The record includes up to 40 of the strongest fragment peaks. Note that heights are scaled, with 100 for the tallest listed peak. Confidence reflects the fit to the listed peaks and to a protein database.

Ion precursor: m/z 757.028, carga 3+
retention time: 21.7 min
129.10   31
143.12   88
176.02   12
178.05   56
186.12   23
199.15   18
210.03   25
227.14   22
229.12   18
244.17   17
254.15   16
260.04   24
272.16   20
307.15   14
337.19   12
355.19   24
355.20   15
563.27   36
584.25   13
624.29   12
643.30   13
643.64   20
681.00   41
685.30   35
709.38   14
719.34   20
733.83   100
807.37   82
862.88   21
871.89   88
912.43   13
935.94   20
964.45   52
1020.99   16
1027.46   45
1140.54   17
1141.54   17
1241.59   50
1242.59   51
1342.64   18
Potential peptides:
- LDLGKEFPEDTEADNRYTR (very high, 99%)
Modifications: none | Calculated monoisotopic mass: 2268.0659 Da
Fragment annotation: 709.38 = y5+, 355.19 = y5++, 563.27 = y9++, 685.30 = y11++, 733.83 = y12++, 807.37 = y13++, 871.89 = y14++, 935.94 = y15++, 964.45 = y16++, 643.30 = y16+++, 1020.99 = y17++, 681.00 = y17+++, 719.34 = y18+++, 229.12 = b2+, 862.88 = y14-H2O++, 186.12 = int(GK), 643.64 = y16+++ iso1

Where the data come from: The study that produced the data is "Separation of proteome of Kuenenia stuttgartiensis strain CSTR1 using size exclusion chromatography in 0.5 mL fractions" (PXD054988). Species sampled: Candidatus Kuenenia stuttgartensis. The sample: run type: fraction series; strain: CSTR1; material: cell extract; extract: size exclusion fraction F18 (0.5 mL); fraction: F18. Digestion was done with trypsin. Fragmentation was carried out by HCD, with Orbitrap Fusion as the instrument.